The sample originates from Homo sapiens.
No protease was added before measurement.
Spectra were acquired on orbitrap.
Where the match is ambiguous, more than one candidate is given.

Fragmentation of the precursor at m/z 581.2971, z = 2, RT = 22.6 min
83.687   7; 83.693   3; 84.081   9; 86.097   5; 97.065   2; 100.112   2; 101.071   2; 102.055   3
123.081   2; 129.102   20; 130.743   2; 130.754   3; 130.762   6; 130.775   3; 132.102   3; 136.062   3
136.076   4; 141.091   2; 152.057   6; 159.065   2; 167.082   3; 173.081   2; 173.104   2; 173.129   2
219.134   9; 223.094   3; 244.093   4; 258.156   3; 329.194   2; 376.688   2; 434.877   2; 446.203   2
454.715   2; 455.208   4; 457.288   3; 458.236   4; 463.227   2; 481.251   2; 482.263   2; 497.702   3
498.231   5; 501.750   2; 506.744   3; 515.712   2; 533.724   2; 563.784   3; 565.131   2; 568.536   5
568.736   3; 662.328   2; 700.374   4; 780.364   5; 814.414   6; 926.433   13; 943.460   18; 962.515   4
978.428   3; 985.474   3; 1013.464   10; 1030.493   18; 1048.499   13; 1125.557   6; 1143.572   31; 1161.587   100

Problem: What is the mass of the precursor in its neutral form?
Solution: 1160.580 Da, obtained as 2 × (m/z − 1.00728).

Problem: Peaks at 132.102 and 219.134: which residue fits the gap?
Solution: The difference is 87.032, which corresponds to serine (S), residue mass 87.032.

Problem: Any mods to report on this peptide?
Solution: Nope.

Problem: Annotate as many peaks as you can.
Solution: y1 (132.10), y2 (219.13), b2 (258.16), b3 (329.19), b4 (457.29), b6 (700.37), b7 (814.41), b8 (943.46), b9 (1030.49), b8-17 (926.43), b8-18^2 (463.23), b9-17 (1013.46), b9-18^2 (506.74), parent (1161.59), K-17 immonium (84.08), L/I immonium (86.10), Q immonium (101.07), E immonium (102.06)

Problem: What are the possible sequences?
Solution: TRAKDQNESL - high, 99%

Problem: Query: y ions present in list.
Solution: y1 and y2.